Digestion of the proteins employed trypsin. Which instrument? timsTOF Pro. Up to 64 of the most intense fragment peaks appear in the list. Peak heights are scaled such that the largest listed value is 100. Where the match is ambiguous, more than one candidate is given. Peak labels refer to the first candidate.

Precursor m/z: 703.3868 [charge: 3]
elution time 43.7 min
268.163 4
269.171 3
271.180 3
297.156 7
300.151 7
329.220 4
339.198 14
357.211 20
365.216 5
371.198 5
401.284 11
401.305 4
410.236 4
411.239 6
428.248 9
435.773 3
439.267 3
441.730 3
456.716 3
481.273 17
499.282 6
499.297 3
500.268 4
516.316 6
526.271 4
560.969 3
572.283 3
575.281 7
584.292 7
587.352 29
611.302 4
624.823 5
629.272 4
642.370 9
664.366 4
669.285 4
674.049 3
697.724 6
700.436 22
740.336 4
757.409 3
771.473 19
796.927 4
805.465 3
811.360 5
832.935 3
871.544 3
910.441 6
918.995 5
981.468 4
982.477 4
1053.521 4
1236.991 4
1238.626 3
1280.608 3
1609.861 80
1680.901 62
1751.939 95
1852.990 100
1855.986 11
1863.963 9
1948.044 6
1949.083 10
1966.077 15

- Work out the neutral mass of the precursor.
  The calculation (m/z − 1.00728) × 3 returns 2107.139 Da.

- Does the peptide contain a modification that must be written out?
  No, nothing to report.

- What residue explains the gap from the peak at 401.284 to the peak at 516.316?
  The observed gap, 115.032, agrees with the residue mass of aspartate (D), 115.027.

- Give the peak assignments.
  * 1852.990 = y18
* 1751.939 = y17
* 1609.861 = y15
* 1680.901 = y16
* 587.352 = y5
* 700.436 = y6
* 357.211 = b4
* 771.473 = y7
* 481.273 = b6-H2O
* 1966.077 = y19
* 339.198 = b4-H2O
* 401.284 = y3
* 428.248 = b5
* 642.370 = y12++
* 584.292 = b12++
* 575.281 = b12-H2O++
* 499.282 = b6
* 1948.044 = y19-H2O
* 516.316 = y4
* 697.724 = p-NH3+++
* 796.927 = b17++
* 410.236 = b5-H2O
* 611.302 = b13-NH3++
* 329.220 = a4
* 271.180 = y2-NH3
* 1238.626 = b13
* 435.773 = y8++

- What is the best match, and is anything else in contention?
  AALTAAPNDRDAAVALADLLR (almost certain)

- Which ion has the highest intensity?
  The signal at m/z 1852.990 is annotated y18: the last 18 residues (TAAPNDRDAAVALADLLR), charge 1+.

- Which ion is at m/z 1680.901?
  The ion at m/z 1680.901 is y16, corresponding to the last 16 residues (APNDRDAAVALADLLR), charge 1+.

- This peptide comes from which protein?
  Tetratricopeptide repeat family protein (CCNA_01396, A0A0H3C996), residues 367 to 387.